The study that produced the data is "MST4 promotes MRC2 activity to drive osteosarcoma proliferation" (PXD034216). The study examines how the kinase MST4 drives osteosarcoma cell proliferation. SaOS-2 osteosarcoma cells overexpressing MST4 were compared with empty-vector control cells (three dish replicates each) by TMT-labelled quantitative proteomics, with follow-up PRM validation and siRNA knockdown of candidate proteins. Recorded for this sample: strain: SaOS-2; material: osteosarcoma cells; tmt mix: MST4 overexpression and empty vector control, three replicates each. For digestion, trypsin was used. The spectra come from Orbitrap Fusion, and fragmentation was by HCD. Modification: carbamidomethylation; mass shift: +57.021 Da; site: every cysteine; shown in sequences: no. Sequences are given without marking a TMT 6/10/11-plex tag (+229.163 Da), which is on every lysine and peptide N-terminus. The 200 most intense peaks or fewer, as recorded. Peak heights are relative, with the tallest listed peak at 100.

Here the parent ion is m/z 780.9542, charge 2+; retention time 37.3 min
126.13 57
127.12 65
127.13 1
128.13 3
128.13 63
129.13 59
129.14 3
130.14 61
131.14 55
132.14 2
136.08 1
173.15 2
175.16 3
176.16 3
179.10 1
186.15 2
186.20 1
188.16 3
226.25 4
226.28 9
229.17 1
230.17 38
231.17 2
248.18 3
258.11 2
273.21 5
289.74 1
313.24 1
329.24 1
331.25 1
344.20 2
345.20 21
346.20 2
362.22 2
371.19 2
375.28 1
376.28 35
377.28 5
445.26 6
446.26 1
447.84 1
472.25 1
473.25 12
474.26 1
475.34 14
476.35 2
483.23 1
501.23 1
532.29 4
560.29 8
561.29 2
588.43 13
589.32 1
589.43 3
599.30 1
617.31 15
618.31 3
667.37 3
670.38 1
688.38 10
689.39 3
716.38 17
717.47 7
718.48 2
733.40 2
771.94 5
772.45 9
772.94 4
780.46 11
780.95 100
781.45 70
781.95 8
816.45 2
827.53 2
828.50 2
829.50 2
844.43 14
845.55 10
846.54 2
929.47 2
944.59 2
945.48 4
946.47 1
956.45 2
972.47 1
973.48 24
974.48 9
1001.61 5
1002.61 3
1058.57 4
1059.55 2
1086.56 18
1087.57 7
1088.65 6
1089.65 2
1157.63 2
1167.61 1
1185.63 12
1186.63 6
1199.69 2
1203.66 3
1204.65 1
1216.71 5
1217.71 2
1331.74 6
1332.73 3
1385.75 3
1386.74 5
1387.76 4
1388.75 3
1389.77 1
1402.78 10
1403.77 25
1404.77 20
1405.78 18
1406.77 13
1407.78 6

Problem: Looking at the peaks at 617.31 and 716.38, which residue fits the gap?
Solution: The residue mass of valine (V) is 99.07, which matches the gap of 99.07.

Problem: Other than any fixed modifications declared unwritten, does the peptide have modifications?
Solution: None.

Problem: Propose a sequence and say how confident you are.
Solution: DQSGVQELVK
Posterior probability: 0.99

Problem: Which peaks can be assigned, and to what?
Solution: 780.95 -> parent++; 781.45 -> parent++ iso1; 127.12 -> reporter; 128.13 -> reporter; 130.14 -> reporter; 129.13 -> reporter; 126.13 -> reporter; 131.14 -> reporter; 230.17 -> cleaved tag; 376.28 -> y1; 973.48 -> b7; 345.20 -> b1; 1086.56 -> b8; 716.38 -> b5; 617.31 -> b4; 475.34 -> y2; 844.43 -> b6; 588.43 -> y3; 473.25 -> b2; 1185.63 -> b9; 688.38 -> a5; 772.45 -> parent-NH3++; 974.48 -> b7 iso1; 781.95 -> parent++ iso2; 560.29 -> b3; 1087.57 -> b8 iso1; 717.47 -> y4; 445.26 -> a2; 1088.65 -> y8; 1186.63 -> b9 iso1; 1216.71 -> y9; 377.28 -> y1 iso1; 945.48 -> a7; 532.29 -> a3; 1058.57 -> a8; 772.94 -> parent-NH3++ iso1; 128.13 -> reporter; 689.39 -> a5 iso1; 129.14 -> reporter; 618.31 -> b4 iso1; 589.43 -> y3 iso1; 258.11 -> internal QE; 1157.63 -> a9; 828.50 -> y5-NH3; 346.20 -> b1 iso1; 231.17 -> cleaved tag iso1; 132.14 -> reporter iso1; 1217.71 -> y9 iso1; 561.29 -> b3 iso1; 829.50 -> y5-NH3 iso1; 1199.69 -> y9-NH3; 371.19 -> internal QEL; 476.35 -> y2 iso1; 956.45 -> b7-NH3; 127.13 -> reporter; 589.32 -> a4; 1167.61 -> b9-H2O; 474.26 -> b2 iso1; 446.26 -> a2 iso1; 599.30 -> b4-H2O

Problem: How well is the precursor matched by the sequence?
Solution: Compared with the calculated m/z (780.9535), the error amounts to +0.9 ppm.